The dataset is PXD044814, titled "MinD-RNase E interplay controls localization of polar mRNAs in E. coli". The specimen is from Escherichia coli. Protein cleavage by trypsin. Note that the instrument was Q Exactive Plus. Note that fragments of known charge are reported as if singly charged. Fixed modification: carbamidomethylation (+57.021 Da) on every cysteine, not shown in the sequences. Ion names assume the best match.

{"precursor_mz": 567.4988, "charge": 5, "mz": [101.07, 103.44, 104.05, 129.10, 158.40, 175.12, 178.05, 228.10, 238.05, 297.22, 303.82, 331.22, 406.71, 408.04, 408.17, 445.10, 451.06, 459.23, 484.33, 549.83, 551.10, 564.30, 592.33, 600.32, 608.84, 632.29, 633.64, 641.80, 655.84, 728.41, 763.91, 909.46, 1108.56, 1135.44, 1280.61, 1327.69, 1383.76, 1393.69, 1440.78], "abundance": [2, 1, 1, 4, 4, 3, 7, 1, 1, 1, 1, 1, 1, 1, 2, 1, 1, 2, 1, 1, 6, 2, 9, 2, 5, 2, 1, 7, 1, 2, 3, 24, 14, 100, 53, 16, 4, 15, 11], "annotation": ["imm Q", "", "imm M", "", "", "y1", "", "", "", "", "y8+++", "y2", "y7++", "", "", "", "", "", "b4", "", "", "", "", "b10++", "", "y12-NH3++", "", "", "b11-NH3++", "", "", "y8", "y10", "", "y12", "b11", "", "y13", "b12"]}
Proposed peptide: TRILNKPMNMQLLGDAQPHTGGERR - probable
Modified residues: none; Chemical formula: C118H201N41O36S2; Precursor mass error: -0.8 ppm; Matched intensity: 47%; Source protein: ATP-dependent RNA helicase DeaD (deaD, Q8XA87); Protein positions: 548-572; Species: Escherichia coli; Measured neutral mass: 2832.458 Da; Stretches of unproven order: T1-L4, N5-M10, G14-D15, A16-Q17, H19-E23